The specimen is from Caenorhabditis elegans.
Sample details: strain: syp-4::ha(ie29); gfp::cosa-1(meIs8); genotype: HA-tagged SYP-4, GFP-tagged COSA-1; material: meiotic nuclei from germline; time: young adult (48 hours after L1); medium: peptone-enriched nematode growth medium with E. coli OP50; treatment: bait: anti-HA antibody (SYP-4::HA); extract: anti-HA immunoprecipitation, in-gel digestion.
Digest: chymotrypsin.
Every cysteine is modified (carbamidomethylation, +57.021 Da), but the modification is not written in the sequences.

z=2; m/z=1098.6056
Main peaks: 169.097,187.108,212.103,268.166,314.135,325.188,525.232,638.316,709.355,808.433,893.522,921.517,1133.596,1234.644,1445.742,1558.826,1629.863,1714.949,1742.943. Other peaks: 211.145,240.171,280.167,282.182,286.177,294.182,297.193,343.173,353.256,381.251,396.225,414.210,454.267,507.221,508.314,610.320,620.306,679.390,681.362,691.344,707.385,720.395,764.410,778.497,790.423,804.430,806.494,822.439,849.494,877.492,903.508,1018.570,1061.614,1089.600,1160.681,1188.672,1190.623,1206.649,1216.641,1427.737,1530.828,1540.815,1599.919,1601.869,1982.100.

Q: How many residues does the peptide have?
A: It contains 22 residues.

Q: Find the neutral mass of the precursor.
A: 2195.197 Da = 2 × (m/z − 1.00728).

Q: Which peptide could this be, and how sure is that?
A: DARAPPVTLPDTPNIALPAVPA [confident]

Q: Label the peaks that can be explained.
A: y(2) = 187.108, y(3) = 286.177, y(5) = 454.267, b(3) = 343.173, b(4) = 414.210, b(7) = 707.385, b(8) = 808.433, b(9) = 921.517, b(10) = 1018.570, b(11) = 1133.596, b(12) = 1234.644, b(14) = 1445.742, b(15) = 1558.826, b(16) = 1629.863, b(17) = 1742.943, y(2)-18 = 169.097, y(3)-18 = 268.166, b(8)-18 = 790.423, b(9)-18 = 903.508, b(12)-18 = 1216.641, b(14)-18 = 1427.737, b(15)-18 = 1540.815, a(7) = 679.390, a(9) = 893.522, a(12) = 1206.649, a(15) = 1530.828, a(16) = 1601.869, a(17) = 1714.949, parent-18^2 = 1089.600, internal LP = 211.145, internal PN = 212.103, internal ALP = 282.182, internal PPV = 294.182, internal PDT = 314.135, internal PNI = 325.188, internal LPAV = 381.251, internal PNIA = 396.225, internal PPVTL = 508.314, internal PDTPN = 525.232, internal PDTPNI = 638.316

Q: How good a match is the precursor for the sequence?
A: Calculated m/z: 1098.6048; error: +0.7 ppm.

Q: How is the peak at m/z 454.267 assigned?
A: At m/z 454.267 the ion is y(5), which denotes the last 5 residues (PAVPA), charge 1+.

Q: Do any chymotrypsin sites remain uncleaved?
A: No site was missed.